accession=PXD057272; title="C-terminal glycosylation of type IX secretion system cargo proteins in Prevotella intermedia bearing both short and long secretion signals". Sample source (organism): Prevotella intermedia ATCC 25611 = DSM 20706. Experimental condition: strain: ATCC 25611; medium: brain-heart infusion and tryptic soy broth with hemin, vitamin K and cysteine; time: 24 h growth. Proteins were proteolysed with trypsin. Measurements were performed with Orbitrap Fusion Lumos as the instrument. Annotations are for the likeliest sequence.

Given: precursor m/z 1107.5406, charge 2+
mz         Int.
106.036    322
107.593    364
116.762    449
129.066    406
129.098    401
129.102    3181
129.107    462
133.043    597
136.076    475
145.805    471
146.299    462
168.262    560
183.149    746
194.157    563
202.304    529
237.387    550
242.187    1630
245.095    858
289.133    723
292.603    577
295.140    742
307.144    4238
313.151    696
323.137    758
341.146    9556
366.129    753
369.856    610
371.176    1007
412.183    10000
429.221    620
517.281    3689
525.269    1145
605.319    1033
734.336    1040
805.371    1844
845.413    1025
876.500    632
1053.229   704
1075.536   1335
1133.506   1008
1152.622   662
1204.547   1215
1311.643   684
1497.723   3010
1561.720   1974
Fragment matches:
y2	307.144
y4	517.281
y6	734.336
y7	805.371
y11	1133.506
y12	1204.547
y15	1561.720
y16^2	845.413
b4	341.146
b5	412.183
b6	525.269
b13^2	605.319
y1-18	129.102
y2-18	289.133
y15-64	1497.723
b4-18	323.137
a4	313.151
precursor-64^2	1075.536
AG internal	129.066
LK internal	242.187
PM[Oxidation] internal	245.095
C[Carbamidomethyl]PI internal	371.176
Imm-C(cam)	133.043
Call: [Glu->pyro-Glu]-EASAALKPM[Oxidation]IAAGAEAGC[Carbamidomethyl]PIC[Carbamidomethyl]K (leaning, 70%)
Neutral mass: 2213.067 Da